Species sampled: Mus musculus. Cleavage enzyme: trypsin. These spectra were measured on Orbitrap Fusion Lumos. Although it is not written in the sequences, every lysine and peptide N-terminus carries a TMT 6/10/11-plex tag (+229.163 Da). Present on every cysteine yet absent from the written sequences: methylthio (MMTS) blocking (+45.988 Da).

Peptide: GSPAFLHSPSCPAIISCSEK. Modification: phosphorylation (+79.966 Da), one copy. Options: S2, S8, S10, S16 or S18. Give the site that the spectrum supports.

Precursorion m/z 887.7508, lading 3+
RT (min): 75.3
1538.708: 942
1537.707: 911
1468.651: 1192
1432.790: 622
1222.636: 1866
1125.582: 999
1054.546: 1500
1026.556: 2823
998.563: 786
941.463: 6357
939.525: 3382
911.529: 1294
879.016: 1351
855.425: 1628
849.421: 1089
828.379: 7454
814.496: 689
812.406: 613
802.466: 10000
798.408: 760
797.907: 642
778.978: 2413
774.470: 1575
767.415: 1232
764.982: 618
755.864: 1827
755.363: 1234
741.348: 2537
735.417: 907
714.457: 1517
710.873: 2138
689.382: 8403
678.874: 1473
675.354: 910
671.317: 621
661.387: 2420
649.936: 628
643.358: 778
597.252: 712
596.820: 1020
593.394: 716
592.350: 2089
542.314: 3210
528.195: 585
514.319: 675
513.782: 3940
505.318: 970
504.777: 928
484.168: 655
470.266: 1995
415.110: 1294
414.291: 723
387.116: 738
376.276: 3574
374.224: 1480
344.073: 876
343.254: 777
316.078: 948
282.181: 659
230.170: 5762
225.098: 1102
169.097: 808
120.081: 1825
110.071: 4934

A fit to b8++ at 513.782 and b8 at 1026.556 is obtained with S10 and not with S8. Placement on S10 fits y5 at 828.379, y6 at 941.463 and y9 at 1222.636; placement on S16 does not. b8++ at 513.782, b5 at 689.382 and b6 at 802.466: consistent with S10, not with S2. It is on S10, making the peptide GSPAFLHSPS[Phospho]CPAIISCSEK.

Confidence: probable
Matched peaks: imm H at 110.071 | imm F at 120.081 | PA internal at 169.097 | HS internal at 225.098 | whole tag at 230.170 | PAI internal at 282.181 | b2 at 374.224 | y1 at 376.276 | b7++ at 470.266 | b8-H2O++ at 504.777 | y2 at 505.318 | b8++ at 513.782 | a4 at 514.319 | b4 at 542.314 | y3 at 592.350 | b10-H3PO4++ at 596.820 | a5 at 661.387 | b11-H3PO4++ at 671.317 | b5 at 689.382 | y4 at 741.348 | b13-H3PO4++ at 755.363 | b13-H3PO4++ iso1 at 755.864 | a6 at 774.470 | b6 at 802.466 | y5 at 828.379 | a7 at 911.529 | b7 at 939.525 | y6 at 941.463 | a8 at 998.563 | b8 at 1026.556 | y7 at 1054.546 | y8 at 1125.582 | y9 at 1222.636 | y12-H3PO4 at 1537.707 | y12-H3PO4 iso1 at 1538.708